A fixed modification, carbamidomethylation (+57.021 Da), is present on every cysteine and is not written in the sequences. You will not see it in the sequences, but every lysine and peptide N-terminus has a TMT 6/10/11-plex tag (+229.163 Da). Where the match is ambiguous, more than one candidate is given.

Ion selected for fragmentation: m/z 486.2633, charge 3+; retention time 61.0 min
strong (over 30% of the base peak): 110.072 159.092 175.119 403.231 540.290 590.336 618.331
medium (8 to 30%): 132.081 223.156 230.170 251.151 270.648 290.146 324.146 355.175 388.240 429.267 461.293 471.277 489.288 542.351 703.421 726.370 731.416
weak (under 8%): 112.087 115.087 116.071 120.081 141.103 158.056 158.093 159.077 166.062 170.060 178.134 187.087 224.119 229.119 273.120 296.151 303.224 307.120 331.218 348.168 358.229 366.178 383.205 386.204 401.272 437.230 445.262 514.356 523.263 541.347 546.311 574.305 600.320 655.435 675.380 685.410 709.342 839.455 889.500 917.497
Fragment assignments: y1 = 175.119, y2 = 290.146, y3 = 403.231, y4 = 540.290, y4 2+ = 270.648, y5 = 726.370, y6 = 839.455, b1 = 331.218, b2 = 388.240, b3 = 489.288, b4 = 618.331, b5 = 731.416, b6 = 917.497, y1-NH3 = 158.093, y2-NH3 = 273.120, y3-NH3 = 386.204, y4-NH3 = 523.263, y5-NH3 = 709.342, y5-NH3 2+ = 355.175, b3-H2O = 471.277, b4-H2O = 600.320, a1 = 303.224, a3 = 461.293, a4 = 590.336, a5 = 703.421, a6 = 889.500, int(GT) = 159.077, int(HI-CO) = 223.156, int(ID) = 229.119, int(HI) = 251.151, int(WH-CO) = 296.151, int(WH) = 324.146, int(HID) = 366.178, int(LWH) = 437.230, imm. H = 110.072, imm. R-NH3 = 112.087, imm. W = 159.092, intact tag = 230.170
Plausible peptides:
  TGTELWHIDR [almost certain]
Modified residues: only the fixed ones
Formula: C62[13C]4H102N17[15N]O19
Mass error: +0.5 ppm
Matched intensity: 87%
Backbone bonds with an ion: 9 of 9
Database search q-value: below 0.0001

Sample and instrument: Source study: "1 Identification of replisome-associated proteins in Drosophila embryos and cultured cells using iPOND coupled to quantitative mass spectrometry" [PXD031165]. Derived from Drosophila melanogaster. The sample: extract: iPOND streptavidin pull-down of EdU-labelled nascent chromatin; multiplexed conditions: EdU pulse and thymidine chase replicates. For digestion, trypsin was used. For these spectra the fragmentation method was HCD.